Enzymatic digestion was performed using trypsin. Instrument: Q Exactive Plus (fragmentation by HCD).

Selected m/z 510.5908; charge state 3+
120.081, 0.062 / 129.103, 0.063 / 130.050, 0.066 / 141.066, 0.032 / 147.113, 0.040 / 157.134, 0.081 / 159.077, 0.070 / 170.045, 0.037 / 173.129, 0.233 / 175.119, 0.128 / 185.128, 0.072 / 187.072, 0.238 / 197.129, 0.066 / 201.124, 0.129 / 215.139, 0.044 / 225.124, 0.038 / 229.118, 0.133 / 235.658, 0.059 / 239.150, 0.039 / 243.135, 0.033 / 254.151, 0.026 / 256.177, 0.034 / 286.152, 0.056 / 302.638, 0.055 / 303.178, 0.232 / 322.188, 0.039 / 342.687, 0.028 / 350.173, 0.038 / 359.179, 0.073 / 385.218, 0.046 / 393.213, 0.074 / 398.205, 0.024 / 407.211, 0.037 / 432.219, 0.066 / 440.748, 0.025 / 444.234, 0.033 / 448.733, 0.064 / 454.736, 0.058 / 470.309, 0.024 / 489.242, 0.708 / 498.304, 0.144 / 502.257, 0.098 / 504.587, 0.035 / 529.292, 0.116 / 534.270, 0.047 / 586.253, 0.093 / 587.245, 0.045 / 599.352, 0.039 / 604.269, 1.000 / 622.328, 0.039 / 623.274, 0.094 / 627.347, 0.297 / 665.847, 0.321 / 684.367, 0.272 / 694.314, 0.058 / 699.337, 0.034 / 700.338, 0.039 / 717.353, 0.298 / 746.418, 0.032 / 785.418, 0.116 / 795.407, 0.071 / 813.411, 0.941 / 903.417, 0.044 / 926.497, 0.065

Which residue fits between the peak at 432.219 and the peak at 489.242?
With a residue mass of 57.021, glycine (G) matches the gap of 57.023.

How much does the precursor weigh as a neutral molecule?
The neutral mass is 1528.751 Da, from (m/z − 1.00728) × 3.

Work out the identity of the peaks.
175.119 [y1 +R] | 303.178 [y2 +Q] | 432.219 [y3 +E] | 489.242 [y4 +G] | 604.269 [y5 +D] | 302.638 [y5++] | 717.353 [y6 +L] | 359.179 [y6++] | 903.417 [y8 +GE] | 256.177 [b2 +VR] | 385.218 [b3 +E] | 498.304 [b4 +L] | 627.347 [b5 +E] | 684.367 [b6 +G] | 342.687 [b6++] | 813.411 [b7 +E] | 407.211 [b7++] | 926.497 [b8 +L] | 286.152 [y2-NH3] | 586.253 [y5-H2O] | 587.245 [y5-NH3] | 699.337 [y6-H2O] | 350.173 [y6-H2O++] | 239.150 [b2-NH3] | 120.081 [b2-NH3++] | 795.407 [b7-H2O] | 398.205 [b7-H2O++] | 470.309 [a4] | 599.352 [a5] | 785.418 [a7] | 504.587 [precursor-H2O+++] | 159.077 [int(EG-CO)] | 187.072 [int(EG)] | 201.124 [int(LD-CO)] | 215.139 [int(EL-CO)] | 225.124 [int(EL-H2O)] | 229.118 [int(LD)] | 243.135 [int(EL)]

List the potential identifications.
VRELEGELDGEQR [0.99]

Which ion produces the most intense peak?
The m/z 604.269 peak is y5, meaning the last 5 residues (DGEQR), charge 1+.

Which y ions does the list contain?
y1, y2, y3, y4, y5, y6 and y8.

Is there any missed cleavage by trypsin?
n = 1; after R2.